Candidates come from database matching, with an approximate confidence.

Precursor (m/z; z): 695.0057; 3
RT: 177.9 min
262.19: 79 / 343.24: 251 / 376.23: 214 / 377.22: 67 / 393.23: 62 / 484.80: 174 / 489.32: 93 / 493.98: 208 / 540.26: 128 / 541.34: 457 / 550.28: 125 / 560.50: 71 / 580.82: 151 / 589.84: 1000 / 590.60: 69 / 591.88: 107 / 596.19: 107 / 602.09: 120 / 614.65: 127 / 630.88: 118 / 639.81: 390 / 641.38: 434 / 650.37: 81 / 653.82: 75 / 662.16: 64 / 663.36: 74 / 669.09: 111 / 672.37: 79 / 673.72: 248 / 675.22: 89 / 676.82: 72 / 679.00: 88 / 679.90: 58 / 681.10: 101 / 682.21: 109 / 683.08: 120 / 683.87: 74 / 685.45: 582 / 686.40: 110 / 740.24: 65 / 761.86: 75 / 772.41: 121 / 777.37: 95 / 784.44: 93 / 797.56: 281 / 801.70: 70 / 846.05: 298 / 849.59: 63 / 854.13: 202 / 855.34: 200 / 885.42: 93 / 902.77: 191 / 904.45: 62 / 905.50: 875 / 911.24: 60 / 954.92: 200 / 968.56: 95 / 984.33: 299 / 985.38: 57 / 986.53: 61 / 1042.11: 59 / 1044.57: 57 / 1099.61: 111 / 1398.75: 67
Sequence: [TMT6plex]-IPTAC[Carbamidomethyl]ITIEDAEM[Oxidation]MSR - very high
PTMs: a TMT 6/10/11-plex tag on the N-terminus, carbamidomethylation on C5 and oxidation on M13
Elemental formula: C83[13C]4H148N21[15N]O30S3
Monoisotopic mass: 2081.9998 Da
Precursor error: -2.2 ppm
Explained intensity: 32%
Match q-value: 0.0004
Neutral mass: 2081.995 Da
Labelled peaks: 262.19: y2, 343.24: b1, 376.23: y3-NH3, 377.22: y3-NH3 iso1, 393.23: y3, 493.98: b7(2+), 540.26: y4, 541.34: b3, 550.28: b8(2+), 663.36: b10-H2O(2+), 672.37: b10(2+), 740.24: y6, 772.41: b5 or b12(2+), 846.05: b13(2+), 855.34: y7, 885.42: b6, 954.92: b15(2+), 968.56: b7-H2O, 984.33: y8, 985.38: y8 iso1, 986.53: b7, 1099.61: b8

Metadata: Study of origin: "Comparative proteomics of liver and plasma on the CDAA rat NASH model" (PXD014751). Organism of origin: Rattus norvegicus. Recorded for this sample: strain: Han Wistar (RjHan:WI); time: 12 weeks on diet; diet: CDAA and CSAA animals mixed in one TMT plex. Cleavage enzyme: trypsin. Recorded with CID fragmentation (instrument: Orbitrap Fusion Lumos). Low-resolution MS/MS; allow 0.5 m/z on fragment masses.